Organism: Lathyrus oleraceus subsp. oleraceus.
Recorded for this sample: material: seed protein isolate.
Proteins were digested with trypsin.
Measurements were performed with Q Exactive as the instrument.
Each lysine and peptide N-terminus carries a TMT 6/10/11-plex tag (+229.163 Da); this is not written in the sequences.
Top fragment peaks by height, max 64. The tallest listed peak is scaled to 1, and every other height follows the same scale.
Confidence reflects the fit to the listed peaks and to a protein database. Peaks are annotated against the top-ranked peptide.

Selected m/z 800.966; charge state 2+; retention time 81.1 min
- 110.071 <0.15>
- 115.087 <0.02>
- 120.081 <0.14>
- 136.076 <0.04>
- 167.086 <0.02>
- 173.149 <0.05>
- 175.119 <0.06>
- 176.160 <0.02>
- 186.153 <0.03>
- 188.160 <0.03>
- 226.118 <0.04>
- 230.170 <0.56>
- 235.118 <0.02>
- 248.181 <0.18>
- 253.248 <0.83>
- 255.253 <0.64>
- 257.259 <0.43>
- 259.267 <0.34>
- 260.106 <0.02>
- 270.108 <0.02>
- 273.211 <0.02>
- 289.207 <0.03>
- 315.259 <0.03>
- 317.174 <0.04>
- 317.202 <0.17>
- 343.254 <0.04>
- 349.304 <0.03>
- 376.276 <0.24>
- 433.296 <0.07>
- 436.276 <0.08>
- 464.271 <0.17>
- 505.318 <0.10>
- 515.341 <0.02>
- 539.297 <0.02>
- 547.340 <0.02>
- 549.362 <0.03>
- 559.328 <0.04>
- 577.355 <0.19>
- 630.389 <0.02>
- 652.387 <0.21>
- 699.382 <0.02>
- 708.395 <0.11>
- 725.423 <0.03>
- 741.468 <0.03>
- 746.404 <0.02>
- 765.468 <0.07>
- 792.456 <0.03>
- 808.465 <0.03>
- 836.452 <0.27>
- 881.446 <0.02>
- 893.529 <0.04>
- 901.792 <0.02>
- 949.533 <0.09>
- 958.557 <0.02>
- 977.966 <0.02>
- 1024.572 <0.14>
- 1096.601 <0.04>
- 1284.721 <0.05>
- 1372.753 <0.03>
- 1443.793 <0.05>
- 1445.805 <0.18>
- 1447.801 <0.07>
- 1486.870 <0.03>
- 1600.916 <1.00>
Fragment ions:
* 376.28 = y1
* 505.32 = y2
* 652.39 = y3
* 765.47 = y4
* 893.53 = y5
* 1024.57 = y6
* 1284.72 = y8
* 317.20 = b1
* 464.27 = b2
* 577.36 = b3
* 708.40 = b4
* 836.45 = b5
* 949.53 = b6
* 1096.60 = b7
* 289.21 = a1
* 436.28 = a2
* 549.36 = a3
* 792.46 = parent-NH3++
* 1600.92 = parent
* 120.08 = immonium F
* 230.17 = whole tag
Possible sequences:
- SFLMQIFEK: 99%
Modified residues: only the fixed ones | Calculated mass: 1599.9100 Da | Bond coverage: 8 of 8 | From protein: Hydroxymethylglutaryl-CoA synthase (KIW84_025302, A0A9D4YIV0) | Residues: 95-103 | Taxon: Pisum sativum | Neutral mass: 1599.917 Da